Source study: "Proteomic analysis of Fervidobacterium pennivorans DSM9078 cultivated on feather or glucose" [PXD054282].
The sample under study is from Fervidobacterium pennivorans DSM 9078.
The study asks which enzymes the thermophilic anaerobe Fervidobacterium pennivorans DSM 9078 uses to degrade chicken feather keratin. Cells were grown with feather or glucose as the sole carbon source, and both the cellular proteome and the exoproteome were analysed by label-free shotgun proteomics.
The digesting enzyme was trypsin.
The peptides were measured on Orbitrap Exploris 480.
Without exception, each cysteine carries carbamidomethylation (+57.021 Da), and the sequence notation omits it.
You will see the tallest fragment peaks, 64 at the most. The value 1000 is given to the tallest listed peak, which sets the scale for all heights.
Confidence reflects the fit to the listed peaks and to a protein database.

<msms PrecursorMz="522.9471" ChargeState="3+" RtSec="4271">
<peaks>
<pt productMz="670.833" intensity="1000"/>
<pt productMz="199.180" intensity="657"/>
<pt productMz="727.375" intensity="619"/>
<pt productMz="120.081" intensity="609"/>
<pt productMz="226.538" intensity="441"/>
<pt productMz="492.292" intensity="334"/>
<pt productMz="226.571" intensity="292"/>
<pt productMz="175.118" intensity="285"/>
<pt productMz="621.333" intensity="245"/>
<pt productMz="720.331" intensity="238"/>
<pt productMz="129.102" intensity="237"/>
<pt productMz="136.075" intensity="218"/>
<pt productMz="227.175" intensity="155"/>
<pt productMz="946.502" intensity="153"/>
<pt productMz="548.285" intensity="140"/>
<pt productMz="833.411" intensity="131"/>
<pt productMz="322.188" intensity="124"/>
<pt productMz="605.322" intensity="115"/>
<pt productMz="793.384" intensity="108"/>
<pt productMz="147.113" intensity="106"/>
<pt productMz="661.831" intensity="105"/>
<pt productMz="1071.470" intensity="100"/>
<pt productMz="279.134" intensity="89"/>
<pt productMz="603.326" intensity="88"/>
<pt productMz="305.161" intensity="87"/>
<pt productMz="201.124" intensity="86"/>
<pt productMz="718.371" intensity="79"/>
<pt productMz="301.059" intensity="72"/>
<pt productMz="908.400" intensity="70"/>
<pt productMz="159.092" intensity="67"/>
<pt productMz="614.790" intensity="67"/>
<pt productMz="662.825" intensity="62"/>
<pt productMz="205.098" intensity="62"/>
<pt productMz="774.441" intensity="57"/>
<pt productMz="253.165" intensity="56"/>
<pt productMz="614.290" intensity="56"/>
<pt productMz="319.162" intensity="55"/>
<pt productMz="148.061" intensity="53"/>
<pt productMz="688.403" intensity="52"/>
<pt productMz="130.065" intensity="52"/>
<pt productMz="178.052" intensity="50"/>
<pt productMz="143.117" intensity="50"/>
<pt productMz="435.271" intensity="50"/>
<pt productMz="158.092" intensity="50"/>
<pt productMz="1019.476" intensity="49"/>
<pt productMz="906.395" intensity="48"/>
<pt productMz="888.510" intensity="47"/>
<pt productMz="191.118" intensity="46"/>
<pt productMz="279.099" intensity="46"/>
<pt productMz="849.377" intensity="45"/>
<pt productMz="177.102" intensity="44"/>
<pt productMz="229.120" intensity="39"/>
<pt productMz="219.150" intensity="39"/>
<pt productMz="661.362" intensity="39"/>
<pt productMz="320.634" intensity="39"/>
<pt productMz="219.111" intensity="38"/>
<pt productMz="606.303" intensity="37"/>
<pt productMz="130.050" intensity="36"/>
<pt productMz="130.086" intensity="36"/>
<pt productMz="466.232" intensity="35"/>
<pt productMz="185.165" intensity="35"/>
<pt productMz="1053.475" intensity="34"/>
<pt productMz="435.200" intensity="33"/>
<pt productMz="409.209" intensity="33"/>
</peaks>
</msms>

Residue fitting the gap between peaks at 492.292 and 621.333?
It works out to 129.041, which fits glutamate (E) (residue mass 129.043).

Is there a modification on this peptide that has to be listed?
The answer is no.

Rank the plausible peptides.
LLIRYDGDEGLFR
Est. probability: 99%

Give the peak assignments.
120.081 = Imm-F, 136.075 = Imm-Y, 158.092 = y1-NH3, 175.118 = y1, 199.180 = a2, 227.175 = b2, 279.099 = internal-YD, 305.161 = y2-NH3, 322.188 = y2, 435.200 = internal-RYD, 435.271 = y3, 492.292 = y4, 548.285 = internal-IRYD, 603.326 = y5-H2O, 614.290 = y10 2+, 614.790 = y10 2+ iso1, 621.333 = y5, 661.831 = y11-H2O 2+, 670.833 = y11 2+, 718.371 = y12-H2O 2+, 727.375 = y12 2+, 793.384 = y7, 946.502 = b8, 1071.470 = y9

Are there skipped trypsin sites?
Total missed: 1 (after R4).

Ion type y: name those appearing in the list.
y1, y2, y3, y4, y5, y7, y9, y10, y11 and y12.

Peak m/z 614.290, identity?
The peak at m/z 614.290 is assigned to y10 2+, which represents the last 10 residues (RYDGDEGLFR), charge 2+.